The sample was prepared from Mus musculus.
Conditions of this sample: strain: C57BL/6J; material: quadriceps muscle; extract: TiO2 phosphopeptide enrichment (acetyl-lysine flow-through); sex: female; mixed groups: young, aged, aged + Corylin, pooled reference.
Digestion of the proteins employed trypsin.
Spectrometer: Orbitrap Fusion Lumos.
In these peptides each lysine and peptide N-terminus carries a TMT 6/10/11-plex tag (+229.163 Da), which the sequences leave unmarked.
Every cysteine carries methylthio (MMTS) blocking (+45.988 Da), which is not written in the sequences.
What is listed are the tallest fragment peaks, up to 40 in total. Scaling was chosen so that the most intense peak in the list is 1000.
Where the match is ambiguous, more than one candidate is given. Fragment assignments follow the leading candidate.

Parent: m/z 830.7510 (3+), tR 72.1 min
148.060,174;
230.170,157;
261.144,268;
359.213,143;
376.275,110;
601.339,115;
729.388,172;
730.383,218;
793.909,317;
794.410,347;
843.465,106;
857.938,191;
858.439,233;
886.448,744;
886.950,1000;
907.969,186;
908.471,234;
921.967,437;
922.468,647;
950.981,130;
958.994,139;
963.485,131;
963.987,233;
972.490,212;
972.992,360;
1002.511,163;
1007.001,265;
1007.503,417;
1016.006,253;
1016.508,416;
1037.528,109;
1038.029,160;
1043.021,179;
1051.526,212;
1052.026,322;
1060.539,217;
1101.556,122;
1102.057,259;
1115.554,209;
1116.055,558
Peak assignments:
y1 +E: 148.06
y2 +I: 261.14
b1 +E: 359.21
b3 +LE: 601.34
b4 +E: 730.38
b5 +I: 843.47
b10++: 729.39
b11++ +E: 793.91
b13++ +AG: 857.94
b14++ +G: 886.45
b15++ +A: 921.97
b16++ +T: 972.49
b17++ +S: 1016.01
b18++ +A: 1051.53
b19++ +Q: 1115.55
b16-H2O++: 963.49
b16-NH3++: 963.99
b17-H2O++: 1007.00
b17-NH3++: 1007.50
b18-NH3++: 1043.02
whole tag: 230.17
b11++ isotope: 794.41
b13++ isotope: 858.44
b14++ isotope: 886.95
b15++ isotope: 922.47
b16++ isotope: 972.99
b17++ isotope: 1016.51
b18++ isotope: 1052.03
Best match: ELEEISERLEEAGGATSAQIE (99%)
PTMs: only the fixed ones
Calculated monoisotopic mass: 2489.2336 Da
Neutral mass: 2489.231 Da
Termini: one end was not made by the enzyme
Order taken from the database: L2-E3, S6-E10, A12-G13